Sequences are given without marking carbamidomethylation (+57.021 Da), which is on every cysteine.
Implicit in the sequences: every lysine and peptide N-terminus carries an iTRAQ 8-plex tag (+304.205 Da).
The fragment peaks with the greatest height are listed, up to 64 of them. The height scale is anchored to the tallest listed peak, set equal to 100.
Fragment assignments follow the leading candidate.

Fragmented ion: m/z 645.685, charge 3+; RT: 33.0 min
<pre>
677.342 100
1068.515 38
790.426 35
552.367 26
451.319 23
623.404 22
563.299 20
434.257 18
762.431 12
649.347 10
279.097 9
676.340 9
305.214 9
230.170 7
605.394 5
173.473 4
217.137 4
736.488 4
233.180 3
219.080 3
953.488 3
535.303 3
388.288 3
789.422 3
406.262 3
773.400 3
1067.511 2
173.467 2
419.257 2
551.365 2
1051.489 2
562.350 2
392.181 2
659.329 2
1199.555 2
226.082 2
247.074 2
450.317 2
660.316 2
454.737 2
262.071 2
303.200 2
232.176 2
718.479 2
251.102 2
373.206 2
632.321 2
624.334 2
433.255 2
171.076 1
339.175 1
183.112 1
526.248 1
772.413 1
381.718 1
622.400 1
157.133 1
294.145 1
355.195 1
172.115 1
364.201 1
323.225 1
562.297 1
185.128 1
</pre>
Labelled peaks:
  677.34 b3
  1068.52 b6
  790.43 b4
  552.37 y2
  451.32 y1
  623.40 y3
  563.30 b2
  434.26 b1
  762.43 a4
  649.35 a3
  279.10 internal YD
  305.21 whole tag
  605.39 y3-18
  736.49 y4
  219.08 internal DM-28
  953.49 b5
  535.30 a2
  406.26 a1
  773.40 b4-17
  1051.49 b6-17
  392.18 internal IYD
  659.33 b3-18
  1199.56 b7
  247.07 internal DM
  660.32 b3-17
  303.20 y3-18^2
  718.48 y4-18
  251.10 internal YD-28
  772.41 b4-18
  157.13 internal LA-28
  185.13 internal LA
Leading candidate: EENIYDMLATK
Posterior probability: 0.99
Next best: none
Chemical formula: C71[13C]14H139N19[15N]2O27S
Calculated monoisotopic mass: 1934.0280 Da
Share of listed intensity explained: 83%
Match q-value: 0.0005
Source protein: T-complex protein 1 subunit theta (CCT8, P47079)
Precursor neutral mass: 1934.033 Da
Stretches of unproven order: none

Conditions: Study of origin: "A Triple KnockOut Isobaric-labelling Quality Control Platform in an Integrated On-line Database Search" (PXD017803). Organism(s): Saccharomyces cerevisiae. The study presents a quality control platform for isobaric-tag (TMTpro) quantification built on a Triple Knock-Out yeast digest standard, in which knockout channels reveal ratio compression from ion interference. Labelled standard digests are acquired with different acquisition methods to compare interference and instrument performance. Proteins were subjected to digestion with trypsin. Dissociation method: HCD.